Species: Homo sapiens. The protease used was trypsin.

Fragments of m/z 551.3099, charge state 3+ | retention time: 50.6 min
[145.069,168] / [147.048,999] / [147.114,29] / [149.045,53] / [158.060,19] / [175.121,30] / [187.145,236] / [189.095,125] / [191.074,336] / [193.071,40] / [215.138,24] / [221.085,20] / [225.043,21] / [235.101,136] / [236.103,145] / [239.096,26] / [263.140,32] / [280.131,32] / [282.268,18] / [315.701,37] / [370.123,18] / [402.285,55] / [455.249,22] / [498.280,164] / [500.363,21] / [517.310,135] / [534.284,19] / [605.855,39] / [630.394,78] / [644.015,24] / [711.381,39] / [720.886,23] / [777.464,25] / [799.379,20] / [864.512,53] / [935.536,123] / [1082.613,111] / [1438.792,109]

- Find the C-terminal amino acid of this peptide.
  The residue is arginine (R).

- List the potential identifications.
  VLNDKFASFIDKVR
ID confidence: 99%

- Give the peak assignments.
  517.310 y4 | 935.536 y8 | 1082.613 y9 | 630.394 y5 | 402.285 y3 | 864.512 y7 | 711.381 y12-H2O++ | 605.855 y10++ | 315.701 y5++ | 175.121 y1 | 777.464 y6